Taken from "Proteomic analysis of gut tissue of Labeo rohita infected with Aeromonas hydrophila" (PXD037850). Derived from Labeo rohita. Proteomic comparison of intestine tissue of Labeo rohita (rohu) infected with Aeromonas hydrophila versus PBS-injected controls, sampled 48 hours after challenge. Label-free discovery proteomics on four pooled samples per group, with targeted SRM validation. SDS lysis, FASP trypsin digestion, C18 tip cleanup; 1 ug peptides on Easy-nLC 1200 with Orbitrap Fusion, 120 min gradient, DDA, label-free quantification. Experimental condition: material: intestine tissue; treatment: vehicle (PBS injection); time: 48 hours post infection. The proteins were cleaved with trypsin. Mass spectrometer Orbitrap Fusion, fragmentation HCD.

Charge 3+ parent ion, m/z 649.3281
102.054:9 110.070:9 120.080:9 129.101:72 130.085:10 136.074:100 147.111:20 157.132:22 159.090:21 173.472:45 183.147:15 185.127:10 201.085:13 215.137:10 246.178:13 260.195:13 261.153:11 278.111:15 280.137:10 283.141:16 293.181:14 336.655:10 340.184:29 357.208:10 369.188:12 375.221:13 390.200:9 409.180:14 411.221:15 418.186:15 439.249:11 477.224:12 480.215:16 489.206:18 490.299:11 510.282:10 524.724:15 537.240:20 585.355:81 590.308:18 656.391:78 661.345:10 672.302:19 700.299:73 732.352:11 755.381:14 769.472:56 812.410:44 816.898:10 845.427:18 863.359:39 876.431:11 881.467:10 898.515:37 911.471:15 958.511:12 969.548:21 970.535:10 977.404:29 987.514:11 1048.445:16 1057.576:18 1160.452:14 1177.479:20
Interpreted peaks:
* 147.11 = y1
* 246.18 = y2
* 375.22 = y3
* 585.36 = y5
* 293.18 = y5(2+)
* 656.39 = y6
* 769.47 = y7
* 898.52 = y8
* 969.55 = y9
* 280.14 = b3
* 409.18 = b4
* 480.22 = b5
* 537.24 = b6
* 700.30 = b7
* 863.36 = b8
* 977.40 = b9
* 489.21 = b9(2+)
* 1048.45 = b10
* 524.72 = b10(2+)
* 1177.48 = b11
* 129.10 = y1-H2O
* 130.09 = y1-NH3
* 357.21 = y3-H2O
* 1160.45 = b11-NH3
* 672.30 = b13-H2O(2+)
* 157.13 = int. IA-CO
* 185.13 = int. IA
* 201.09 = int. EA
* 278.11 = int. YN
* 340.18 = int. PIE
* 411.22 = int. EIAP
* 439.25 = int. PIEV
* 102.05 = imm. E
* 110.07 = imm. H
* 136.07 = imm. Y
Leading candidate: AAHEAGYYNAEIAPIEVK, secure, 99%
Precursor mass error: +2.2 ppm | Bond coverage: 14 of 17 | Neutral mass: 1944.962 Da | Order not fixed by the main ion series: A1-H3, P14-I15